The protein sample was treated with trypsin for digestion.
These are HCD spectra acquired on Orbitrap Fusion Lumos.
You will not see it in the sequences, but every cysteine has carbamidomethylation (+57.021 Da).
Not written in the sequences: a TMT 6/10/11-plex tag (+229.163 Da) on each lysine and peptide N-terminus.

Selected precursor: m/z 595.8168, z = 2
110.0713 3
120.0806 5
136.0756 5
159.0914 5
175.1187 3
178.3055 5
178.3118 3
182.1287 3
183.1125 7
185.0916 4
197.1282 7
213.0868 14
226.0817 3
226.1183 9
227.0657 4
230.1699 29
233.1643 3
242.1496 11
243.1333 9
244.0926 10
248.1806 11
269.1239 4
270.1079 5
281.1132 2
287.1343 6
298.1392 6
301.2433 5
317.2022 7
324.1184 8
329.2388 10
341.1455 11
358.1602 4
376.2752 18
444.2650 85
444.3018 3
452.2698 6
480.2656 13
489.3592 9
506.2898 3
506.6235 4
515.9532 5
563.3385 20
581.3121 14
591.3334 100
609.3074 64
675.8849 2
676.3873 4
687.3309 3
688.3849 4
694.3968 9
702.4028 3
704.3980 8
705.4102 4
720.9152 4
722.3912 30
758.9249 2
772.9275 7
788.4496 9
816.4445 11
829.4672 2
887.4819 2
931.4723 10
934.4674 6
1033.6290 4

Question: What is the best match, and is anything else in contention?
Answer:
1) VDFPQDQL | confident, 98%

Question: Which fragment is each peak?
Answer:
120.08	F immonium
230.17	intact tag
242.15	y2-H2O
243.13	y2-NH3
301.24	a1
329.24	b1
341.15	internal PQD
358.16	y3-NH3
444.27	b2
563.34	a3
591.33	b3
688.38	b4
788.45	a5
816.44	b5
931.47	b6

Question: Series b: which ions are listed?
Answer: b1, b2, b3, b4, b5 and b6.

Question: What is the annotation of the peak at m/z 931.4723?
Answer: The peak at m/z 931.4723 is assigned to b6, which represents the first 6 residues (VDFPQD), charge 1+.

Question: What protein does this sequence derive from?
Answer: Malate dehydrogenase, mitochondrial (Mdh2, P08249), residues 216 to 223.